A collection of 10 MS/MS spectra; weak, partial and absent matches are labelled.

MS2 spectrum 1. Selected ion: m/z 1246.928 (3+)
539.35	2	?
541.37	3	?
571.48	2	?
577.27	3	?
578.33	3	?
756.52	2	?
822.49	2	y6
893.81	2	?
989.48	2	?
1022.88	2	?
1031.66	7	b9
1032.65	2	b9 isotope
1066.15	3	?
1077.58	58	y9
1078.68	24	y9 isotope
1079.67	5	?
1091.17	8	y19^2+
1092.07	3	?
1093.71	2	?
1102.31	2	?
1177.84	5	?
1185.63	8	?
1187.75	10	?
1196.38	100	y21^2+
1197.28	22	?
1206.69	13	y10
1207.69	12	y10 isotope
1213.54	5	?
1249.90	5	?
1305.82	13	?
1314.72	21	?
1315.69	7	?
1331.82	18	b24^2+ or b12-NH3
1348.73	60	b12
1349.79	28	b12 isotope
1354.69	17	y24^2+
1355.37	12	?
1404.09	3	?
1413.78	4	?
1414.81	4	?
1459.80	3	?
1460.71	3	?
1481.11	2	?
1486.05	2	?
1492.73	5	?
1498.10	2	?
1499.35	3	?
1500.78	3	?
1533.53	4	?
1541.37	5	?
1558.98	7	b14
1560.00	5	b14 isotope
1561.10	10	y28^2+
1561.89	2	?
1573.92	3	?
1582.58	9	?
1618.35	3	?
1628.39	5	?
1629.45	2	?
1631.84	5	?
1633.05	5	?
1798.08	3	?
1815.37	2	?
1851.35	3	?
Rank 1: (+43.01)-KIGYNPDTVAFVPISGWNGDNMLEPSANMPWFK, 15%; else K(+43.01)IGYNPDTVAFVPISGWNGDNMLEPSANMPWFK, 15%

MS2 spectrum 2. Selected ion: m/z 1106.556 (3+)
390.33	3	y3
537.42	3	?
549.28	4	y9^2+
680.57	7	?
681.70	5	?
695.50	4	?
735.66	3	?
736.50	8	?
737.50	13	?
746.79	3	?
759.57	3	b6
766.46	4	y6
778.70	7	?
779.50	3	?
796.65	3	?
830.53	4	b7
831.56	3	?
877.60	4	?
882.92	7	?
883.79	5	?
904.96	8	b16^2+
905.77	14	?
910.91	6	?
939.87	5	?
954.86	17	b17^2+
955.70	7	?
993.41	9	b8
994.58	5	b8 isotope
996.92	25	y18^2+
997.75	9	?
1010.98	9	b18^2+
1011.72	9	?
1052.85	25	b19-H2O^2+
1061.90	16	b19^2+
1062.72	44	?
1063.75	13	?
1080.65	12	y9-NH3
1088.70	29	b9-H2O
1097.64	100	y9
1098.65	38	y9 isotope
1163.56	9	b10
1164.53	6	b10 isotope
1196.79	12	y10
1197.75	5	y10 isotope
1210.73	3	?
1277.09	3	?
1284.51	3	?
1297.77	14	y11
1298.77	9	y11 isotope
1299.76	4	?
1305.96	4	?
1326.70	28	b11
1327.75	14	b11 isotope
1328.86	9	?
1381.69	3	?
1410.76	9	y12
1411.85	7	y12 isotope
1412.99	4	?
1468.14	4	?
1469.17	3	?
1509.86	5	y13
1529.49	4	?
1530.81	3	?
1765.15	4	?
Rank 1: (+57.02)-MKEIAEAYLGYPVTNAVITVPAYFNDSQR, 25%; else M(+57.02)KEIAEAYLGYPVTNAVITVPAYFNDSQR, 5%

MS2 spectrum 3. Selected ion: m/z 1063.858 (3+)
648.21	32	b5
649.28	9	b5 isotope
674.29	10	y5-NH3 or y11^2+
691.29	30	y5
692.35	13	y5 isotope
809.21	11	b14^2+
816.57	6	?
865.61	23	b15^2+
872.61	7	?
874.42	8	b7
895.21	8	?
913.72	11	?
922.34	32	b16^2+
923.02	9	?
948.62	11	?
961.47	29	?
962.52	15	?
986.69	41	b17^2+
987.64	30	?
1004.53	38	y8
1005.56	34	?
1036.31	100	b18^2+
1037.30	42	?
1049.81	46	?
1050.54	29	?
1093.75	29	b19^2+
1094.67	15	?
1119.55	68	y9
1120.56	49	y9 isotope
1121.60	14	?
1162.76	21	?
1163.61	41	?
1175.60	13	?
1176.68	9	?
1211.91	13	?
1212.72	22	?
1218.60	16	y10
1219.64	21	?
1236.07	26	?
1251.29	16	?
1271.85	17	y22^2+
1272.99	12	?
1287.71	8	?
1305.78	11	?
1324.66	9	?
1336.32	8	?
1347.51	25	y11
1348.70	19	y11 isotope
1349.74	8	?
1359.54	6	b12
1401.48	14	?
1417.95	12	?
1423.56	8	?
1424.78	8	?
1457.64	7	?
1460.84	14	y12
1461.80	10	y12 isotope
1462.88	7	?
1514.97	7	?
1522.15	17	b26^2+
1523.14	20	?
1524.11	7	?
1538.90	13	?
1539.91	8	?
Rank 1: RDNYVPEVSALDQEIIEVDPDTK(+43.01)EMLK, 40%

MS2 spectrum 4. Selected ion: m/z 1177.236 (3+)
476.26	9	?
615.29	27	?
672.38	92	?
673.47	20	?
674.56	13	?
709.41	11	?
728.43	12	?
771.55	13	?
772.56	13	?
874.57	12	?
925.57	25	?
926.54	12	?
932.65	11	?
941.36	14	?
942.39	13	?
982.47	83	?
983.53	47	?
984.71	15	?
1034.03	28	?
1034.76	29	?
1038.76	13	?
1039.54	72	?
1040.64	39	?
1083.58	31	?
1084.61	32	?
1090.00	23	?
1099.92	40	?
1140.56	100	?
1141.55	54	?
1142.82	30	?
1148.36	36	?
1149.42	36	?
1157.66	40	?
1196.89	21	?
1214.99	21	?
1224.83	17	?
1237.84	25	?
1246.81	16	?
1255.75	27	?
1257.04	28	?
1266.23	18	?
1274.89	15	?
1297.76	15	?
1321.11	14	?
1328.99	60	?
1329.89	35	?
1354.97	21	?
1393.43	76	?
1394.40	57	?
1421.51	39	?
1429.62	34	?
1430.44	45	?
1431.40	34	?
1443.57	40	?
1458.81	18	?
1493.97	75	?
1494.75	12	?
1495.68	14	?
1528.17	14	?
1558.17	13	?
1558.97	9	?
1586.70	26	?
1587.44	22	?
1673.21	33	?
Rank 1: unknown

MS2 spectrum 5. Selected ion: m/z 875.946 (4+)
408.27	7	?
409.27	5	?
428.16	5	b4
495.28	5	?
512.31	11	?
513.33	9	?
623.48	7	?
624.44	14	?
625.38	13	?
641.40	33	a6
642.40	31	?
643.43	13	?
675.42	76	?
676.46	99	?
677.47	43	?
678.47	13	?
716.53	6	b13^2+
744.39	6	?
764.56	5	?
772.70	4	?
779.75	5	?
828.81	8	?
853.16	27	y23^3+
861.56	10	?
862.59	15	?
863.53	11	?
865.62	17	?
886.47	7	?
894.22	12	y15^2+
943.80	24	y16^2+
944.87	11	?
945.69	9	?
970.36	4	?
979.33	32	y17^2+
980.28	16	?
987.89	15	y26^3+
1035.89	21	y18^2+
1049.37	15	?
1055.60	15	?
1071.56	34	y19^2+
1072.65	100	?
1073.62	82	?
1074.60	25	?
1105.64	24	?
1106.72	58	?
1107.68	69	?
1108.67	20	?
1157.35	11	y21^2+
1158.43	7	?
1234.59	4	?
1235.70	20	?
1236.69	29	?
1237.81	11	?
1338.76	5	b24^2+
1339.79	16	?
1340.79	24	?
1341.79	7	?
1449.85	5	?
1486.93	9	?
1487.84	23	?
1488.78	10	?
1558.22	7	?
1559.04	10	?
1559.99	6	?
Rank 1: (+43.01)-AIEALKEFNEDGALAVLQQFKDSDLSHVQNK, 30%; else AIEALK(+43.01)EFNEDGALAVLQQFKDSDLSHVQNK, 5%

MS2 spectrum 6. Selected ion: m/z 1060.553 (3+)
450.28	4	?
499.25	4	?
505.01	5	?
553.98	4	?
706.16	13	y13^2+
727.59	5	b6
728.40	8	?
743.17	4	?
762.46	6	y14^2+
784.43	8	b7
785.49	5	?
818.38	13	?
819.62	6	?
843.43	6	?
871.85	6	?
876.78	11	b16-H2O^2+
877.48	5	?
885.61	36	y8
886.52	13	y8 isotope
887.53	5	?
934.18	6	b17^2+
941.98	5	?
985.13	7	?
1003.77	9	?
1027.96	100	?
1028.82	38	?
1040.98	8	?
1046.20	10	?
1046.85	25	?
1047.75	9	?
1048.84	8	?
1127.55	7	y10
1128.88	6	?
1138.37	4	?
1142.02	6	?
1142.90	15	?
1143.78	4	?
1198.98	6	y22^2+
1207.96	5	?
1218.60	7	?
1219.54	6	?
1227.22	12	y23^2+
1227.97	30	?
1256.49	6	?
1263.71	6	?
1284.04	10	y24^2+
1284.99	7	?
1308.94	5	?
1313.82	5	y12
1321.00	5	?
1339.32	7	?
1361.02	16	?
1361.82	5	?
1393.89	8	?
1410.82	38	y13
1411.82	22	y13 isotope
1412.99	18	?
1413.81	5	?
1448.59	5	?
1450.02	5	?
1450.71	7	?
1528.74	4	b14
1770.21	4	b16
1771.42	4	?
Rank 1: (+43.01)-ELAEQLGLSTGEKEKLPGELEPVQATQNK, 85%
Share of listed intensity explained: 30%
From protein: Eukaryotic translation initiation factor 3 subunit G (EIF3G, O75821)
Protein positions: 181-209

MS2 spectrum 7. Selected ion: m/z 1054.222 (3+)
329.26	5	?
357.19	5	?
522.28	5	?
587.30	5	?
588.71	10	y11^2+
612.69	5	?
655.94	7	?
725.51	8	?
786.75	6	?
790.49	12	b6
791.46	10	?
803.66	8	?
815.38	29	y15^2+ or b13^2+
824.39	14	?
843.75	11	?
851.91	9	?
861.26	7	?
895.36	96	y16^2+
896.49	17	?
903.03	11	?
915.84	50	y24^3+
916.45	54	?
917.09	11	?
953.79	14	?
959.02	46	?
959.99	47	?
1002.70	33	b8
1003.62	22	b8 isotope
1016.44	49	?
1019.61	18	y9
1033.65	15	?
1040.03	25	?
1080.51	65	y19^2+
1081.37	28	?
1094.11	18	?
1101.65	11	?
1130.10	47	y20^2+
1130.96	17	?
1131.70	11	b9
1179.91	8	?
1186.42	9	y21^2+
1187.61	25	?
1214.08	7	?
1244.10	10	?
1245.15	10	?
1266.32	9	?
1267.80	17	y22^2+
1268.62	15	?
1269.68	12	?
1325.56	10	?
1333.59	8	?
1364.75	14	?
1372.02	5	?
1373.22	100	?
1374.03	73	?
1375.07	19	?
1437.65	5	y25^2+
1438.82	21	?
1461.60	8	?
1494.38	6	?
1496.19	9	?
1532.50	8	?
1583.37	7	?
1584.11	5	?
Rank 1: (+43.01)-LMEPIYLVEIQC(+57.02)PEQVVGGIYGVLNRK, 30%

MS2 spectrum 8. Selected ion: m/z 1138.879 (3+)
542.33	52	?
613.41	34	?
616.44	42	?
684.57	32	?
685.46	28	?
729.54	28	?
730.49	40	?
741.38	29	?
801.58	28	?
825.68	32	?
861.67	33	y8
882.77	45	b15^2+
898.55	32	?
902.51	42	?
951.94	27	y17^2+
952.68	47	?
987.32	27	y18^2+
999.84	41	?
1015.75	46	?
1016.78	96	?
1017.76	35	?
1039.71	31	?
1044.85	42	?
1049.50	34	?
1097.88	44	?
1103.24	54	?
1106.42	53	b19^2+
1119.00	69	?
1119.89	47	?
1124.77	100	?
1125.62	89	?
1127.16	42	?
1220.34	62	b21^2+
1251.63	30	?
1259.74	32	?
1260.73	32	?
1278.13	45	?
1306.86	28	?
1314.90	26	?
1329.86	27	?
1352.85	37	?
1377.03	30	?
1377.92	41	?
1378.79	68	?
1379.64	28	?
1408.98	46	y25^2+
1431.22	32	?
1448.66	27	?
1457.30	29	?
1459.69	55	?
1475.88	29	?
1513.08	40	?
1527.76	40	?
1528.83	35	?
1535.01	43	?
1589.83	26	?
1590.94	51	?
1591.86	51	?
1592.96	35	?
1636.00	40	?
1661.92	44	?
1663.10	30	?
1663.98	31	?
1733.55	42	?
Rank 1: (+43.01)-NLSQILSDREEIAHNMQSTLDDATDAWGIK, 35%

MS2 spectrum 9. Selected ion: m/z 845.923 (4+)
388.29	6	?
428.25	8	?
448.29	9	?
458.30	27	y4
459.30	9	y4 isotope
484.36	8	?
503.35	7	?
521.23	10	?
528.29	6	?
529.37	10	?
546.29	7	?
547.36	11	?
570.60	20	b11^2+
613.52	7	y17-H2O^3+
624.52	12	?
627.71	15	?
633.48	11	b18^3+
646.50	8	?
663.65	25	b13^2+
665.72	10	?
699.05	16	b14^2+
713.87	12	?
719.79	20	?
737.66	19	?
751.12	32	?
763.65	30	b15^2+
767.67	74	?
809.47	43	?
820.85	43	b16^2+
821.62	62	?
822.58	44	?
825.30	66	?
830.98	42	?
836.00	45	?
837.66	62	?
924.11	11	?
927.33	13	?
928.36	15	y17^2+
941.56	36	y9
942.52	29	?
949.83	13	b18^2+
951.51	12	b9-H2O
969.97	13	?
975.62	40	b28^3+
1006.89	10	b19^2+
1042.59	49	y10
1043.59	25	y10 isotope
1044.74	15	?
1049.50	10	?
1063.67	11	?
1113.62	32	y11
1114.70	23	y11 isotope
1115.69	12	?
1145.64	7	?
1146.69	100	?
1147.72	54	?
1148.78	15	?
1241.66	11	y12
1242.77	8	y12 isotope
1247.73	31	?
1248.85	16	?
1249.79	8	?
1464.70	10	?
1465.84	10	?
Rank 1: (+43.01)-GPPRPRPAPAVGEAEDKENQQATSGPNQPSVR, 30%

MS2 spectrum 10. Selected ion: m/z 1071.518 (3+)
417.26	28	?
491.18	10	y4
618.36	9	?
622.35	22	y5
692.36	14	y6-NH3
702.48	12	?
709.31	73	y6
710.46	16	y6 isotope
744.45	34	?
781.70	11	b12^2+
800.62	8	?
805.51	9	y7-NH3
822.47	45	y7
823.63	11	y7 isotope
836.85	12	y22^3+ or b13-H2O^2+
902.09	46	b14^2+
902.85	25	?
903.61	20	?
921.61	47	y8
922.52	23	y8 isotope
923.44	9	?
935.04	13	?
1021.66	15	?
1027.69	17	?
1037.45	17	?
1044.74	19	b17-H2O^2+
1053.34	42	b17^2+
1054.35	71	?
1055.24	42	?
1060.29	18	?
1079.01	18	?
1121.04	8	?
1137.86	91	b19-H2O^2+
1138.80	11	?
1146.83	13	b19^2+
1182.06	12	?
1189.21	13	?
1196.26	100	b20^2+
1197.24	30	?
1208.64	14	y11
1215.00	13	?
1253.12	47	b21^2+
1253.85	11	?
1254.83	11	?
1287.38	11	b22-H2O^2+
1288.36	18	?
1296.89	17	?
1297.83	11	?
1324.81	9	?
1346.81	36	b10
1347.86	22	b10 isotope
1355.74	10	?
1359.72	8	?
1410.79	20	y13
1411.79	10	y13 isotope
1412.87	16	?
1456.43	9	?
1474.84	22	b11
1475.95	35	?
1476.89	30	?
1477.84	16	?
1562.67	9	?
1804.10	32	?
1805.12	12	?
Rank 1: (+43.01)-QLYEEEIRELQSQISDTSVVLSMDNSR, 65%

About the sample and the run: Organisms in this study: Homo sapiens and Mus musculus. Polysome or detergent-resistant aggregate proteins precipitated with methanol-chloroform, reduced, alkylated and trypsin digested in urea. Peptides were separated by nanoLC on a C18 EASY-Spray column and analysed by data-dependent MS/MS on a Q Exactive Plus or Orbitrap Elite. Digest: trypsin. The fragment scans are low resolution (about ±0.5 m/z).